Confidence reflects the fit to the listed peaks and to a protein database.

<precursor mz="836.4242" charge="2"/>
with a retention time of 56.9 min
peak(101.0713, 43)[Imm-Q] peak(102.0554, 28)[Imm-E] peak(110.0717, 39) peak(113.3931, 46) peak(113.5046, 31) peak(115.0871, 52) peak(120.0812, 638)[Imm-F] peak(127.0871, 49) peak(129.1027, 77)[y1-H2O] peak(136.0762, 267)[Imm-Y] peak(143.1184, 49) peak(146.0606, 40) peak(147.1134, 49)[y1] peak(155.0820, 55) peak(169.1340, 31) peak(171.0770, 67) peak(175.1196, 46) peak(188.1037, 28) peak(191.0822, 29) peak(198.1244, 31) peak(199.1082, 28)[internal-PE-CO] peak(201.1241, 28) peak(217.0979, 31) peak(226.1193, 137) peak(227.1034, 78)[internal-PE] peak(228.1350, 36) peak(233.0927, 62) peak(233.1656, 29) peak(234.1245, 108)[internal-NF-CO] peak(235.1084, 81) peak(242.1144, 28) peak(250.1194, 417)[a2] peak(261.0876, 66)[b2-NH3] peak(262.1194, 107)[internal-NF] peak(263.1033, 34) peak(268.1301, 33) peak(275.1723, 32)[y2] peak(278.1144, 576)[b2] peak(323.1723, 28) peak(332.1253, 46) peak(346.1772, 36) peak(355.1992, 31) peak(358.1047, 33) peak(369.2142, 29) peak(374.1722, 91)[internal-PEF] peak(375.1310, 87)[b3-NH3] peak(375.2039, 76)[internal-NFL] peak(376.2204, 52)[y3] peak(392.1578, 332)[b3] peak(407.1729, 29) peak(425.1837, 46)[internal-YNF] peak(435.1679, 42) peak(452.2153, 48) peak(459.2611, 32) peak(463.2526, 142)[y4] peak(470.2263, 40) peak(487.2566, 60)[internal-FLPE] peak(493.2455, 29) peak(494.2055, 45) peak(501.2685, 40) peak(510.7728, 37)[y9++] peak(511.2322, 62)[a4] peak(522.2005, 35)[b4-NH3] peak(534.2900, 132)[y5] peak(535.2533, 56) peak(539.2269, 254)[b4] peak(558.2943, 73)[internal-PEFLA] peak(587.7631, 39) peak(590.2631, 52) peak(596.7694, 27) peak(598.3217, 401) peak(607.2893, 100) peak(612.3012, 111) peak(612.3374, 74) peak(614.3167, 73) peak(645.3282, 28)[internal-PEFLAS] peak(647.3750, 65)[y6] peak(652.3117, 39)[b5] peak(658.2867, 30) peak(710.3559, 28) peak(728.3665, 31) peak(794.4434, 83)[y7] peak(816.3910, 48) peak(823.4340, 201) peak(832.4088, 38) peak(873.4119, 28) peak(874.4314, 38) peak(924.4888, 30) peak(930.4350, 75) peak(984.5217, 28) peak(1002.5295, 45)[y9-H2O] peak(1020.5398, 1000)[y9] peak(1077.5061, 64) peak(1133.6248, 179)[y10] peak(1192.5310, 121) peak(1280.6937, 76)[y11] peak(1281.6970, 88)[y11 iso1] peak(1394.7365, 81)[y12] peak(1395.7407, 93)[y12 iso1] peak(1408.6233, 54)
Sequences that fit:
- NYNFLPEFLASTQK | 99%
Modifications: none
Calculated mass: 1670.8304 Da
Precursor error: +2.0 ppm
Bonds covered: 11 of 13
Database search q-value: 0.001
Stretches of unproven order: N1-Y2, P6-E7

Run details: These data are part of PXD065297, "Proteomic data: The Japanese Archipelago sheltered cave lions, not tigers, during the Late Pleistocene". Recorded for this sample: organism: Panthera tigris; material: bone; setting: modern museum specimen; extract: ammonium bicarbonate extraction, trypsin digestion. The digest was prepared with trypsin. Fragmentation was carried out by HCD, with Orbitrap Exploris 480 as the instrument.